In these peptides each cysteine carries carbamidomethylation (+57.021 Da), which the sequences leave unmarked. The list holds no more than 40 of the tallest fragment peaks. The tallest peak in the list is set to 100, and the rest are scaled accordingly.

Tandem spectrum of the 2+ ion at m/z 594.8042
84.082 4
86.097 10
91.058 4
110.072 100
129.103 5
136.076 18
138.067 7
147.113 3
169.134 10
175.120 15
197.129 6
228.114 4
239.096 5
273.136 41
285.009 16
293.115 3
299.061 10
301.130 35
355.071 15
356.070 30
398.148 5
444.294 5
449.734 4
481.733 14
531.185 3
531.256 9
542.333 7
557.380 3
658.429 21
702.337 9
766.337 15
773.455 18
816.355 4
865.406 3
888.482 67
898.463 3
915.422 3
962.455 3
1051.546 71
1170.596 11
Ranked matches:
* HYDDTLAVVR (99%)
Annotation:
| m/z | ion |
|---|---|
| 86.097 | immonium L/I |
| 110.072 | immonium H |
| 136.076 | immonium Y |
| 175.120 | y1 |
| 273.136 | a2 |
| 301.130 | b2 |
| 398.148 | b3-18 |
| 444.294 | y4 |
| 531.185 | b4 |
| 557.380 | y5 |
| 658.429 | y6 |
| 773.455 | y7 |
| 816.355 | b7 |
| 888.482 | y8 |
| 915.422 | b8 |
| 1051.546 | y9 |

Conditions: Source species: Enterobacter cloacae. Experimental condition: strain: ATCC 23355; material: cell lysate; extract: streptavidin enrichment of click-labelled proteins. Protease: trypsin. Mass spectrometer: Q Exactive Plus. Note that fragments of known charge are reported as if singly charged.